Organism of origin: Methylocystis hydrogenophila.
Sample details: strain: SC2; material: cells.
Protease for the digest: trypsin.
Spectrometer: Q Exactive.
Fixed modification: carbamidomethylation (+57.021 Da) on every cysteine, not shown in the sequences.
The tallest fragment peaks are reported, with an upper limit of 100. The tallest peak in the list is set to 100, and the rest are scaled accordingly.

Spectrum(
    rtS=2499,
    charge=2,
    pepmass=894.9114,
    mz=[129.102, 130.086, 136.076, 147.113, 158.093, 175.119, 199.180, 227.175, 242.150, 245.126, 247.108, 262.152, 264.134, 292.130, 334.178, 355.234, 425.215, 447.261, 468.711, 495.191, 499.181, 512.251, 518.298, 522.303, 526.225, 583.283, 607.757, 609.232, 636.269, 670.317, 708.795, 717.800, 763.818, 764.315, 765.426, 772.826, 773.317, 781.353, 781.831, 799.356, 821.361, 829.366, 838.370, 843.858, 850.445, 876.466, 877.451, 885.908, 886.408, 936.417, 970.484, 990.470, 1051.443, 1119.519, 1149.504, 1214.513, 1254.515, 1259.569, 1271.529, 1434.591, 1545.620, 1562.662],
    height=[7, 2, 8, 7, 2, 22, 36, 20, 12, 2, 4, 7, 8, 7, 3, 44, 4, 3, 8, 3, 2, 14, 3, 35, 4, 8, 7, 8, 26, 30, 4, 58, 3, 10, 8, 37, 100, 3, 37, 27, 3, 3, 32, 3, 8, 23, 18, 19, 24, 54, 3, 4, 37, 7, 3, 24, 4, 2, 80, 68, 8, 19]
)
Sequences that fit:
1. LLQYGYDHESASYSR, very strong, 99%
Modified residues: none
Elemental formula: C79H113N21O27
Mass error: -1.8 ppm
Explained intensity: 86%
Backbone bonds with an ion: 14 of 14
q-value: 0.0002
Precursor neutral mass: 1787.808 Da
Order taken from the database: none
Matched peaks: Imm-Y = 136.076; y1-NH3 = 158.093; y1 = 175.119; a2 = 199.180; b2 = 227.175; int. LQ = 242.150; y2-NH3 = 245.126; y2 = 262.152; int. QY-CO = 264.134; int. QY = 292.130; b3 = 355.234; y3 = 425.215; y8++ = 468.711; int. YGYD = 499.181; y4 = 512.251; b4 = 518.298; y9++ = 526.225; y5 = 583.283; y10++ = 607.757; y11++ = 636.269; y6 = 670.317; y12-H2O++ = 708.795; y12++ = 717.800; y13-H2O++ = 772.826; y13-NH3++ = 773.317; y7-H2O = 781.353; y13++ = 781.831; y7 = 799.356; y14-H2O++ = 829.366; y14++ = 838.370; precursor-H2O++ = 885.908; precursor-NH3++ = 886.408; y8 = 936.417; b8 = 990.470; y9 = 1051.443; b9 = 1119.519; y10 = 1214.513; y11-NH3 = 1254.515; b11-H2O = 1259.569; y11 = 1271.529; y12 = 1434.591; y13-NH3 = 1545.620; y13 = 1562.662